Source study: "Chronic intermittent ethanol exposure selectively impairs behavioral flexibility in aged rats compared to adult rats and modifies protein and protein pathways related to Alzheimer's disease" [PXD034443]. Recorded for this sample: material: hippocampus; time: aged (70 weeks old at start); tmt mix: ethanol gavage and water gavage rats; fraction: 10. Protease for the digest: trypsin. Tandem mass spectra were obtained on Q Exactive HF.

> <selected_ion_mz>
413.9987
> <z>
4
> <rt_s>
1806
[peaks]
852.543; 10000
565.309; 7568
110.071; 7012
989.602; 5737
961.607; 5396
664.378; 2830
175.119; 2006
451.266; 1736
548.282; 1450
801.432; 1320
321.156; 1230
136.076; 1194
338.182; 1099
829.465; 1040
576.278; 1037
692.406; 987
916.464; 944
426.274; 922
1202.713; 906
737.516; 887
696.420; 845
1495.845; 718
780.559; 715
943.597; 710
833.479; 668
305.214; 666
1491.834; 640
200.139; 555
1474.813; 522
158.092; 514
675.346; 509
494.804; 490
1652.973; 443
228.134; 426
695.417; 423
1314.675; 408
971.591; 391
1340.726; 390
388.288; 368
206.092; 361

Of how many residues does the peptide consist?
Residue count: 8.

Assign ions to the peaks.
b2 at 852.543; y4 at 565.309; imm(H) at 110.071; b3 at 989.602; a3 at 961.607; y5 at 664.378; y1 at 175.119; y3 at 451.266; y4-NH3 at 548.282; y6 at 801.432; y2-NH3 at 321.156; imm(Y) at 136.076; y2 at 338.182; y7 at 916.464; b5 at 1202.713; b1 at 737.516; cleaved tag at 305.214; internal-NL-CO at 200.139; y1-NH3 at 158.092; p at 1652.973; internal-NL at 228.134; b3-H2O at 971.591

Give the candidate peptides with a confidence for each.
- (+304.21)-K(+304.21)N(+0.98)HVNLYR 99%